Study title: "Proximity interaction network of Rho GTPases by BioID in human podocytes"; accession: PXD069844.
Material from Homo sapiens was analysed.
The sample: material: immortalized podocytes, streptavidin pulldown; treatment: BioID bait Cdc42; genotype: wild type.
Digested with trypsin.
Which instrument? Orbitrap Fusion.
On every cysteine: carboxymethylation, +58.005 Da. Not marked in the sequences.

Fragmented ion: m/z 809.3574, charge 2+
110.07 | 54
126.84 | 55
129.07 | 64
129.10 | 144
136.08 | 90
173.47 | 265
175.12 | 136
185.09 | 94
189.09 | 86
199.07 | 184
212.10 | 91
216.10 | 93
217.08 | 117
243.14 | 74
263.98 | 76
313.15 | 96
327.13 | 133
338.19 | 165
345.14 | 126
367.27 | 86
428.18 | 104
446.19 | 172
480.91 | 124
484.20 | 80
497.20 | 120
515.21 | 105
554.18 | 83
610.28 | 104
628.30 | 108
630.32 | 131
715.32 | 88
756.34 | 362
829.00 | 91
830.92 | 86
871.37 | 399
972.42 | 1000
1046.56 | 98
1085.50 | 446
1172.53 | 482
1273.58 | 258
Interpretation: DTQTSITDSCAVYR
Reliability: firm
Modifications: only the fixed ones
Calculated mass: 1616.6988 Da
Precursor mass error: +0.9 ppm
Matched intensity: 67%
Source protein: Signal recognition particle receptor subunit beta (SRPRB, Q9Y5M8)
Protein positions: 91-104
Species: Homo sapiens
Neutral mass: 1616.700 Da
Peak labels:
110.07 | 54 "unassigned"
126.84 | 55 "unassigned"
129.07 | 64 "unassigned"
129.10 | 144 "unassigned"
136.08 | 90 "imm(Y)"
173.47 | 265 "unassigned"
175.12 | 136 "y1"
185.09 | 94 "unassigned"
189.09 | 86 "a2"
199.07 | 184 "b2-18"
212.10 | 91 "unassigned"
216.10 | 93 "unassigned"
217.08 | 117 "b2"
243.14 | 74 "unassigned"
263.98 | 76 "unassigned"
313.15 | 96 "unassigned"
327.13 | 133 "b3-18"
338.19 | 165 "y2"
345.14 | 126 "b3"
367.27 | 86 "unassigned"
428.18 | 104 "b4-18"
446.19 | 172 "b4"
480.91 | 124 "unassigned"
484.20 | 80 "unassigned"
497.20 | 120 "unassigned"
515.21 | 105 "b5-18"
554.18 | 83 "unassigned"
610.28 | 104 "unassigned"
628.30 | 108 "b6-18"
630.32 | 131 "unassigned"
715.32 | 88 "unassigned"
756.34 | 362 "y6"
829.00 | 91 "unassigned"
830.92 | 86 "unassigned"
871.37 | 399 "y7"
972.42 | 1000 "y8"
1046.56 | 98 "unassigned"
1085.50 | 446 "y9"
1172.53 | 482 "y10"
1273.58 | 258 "y11"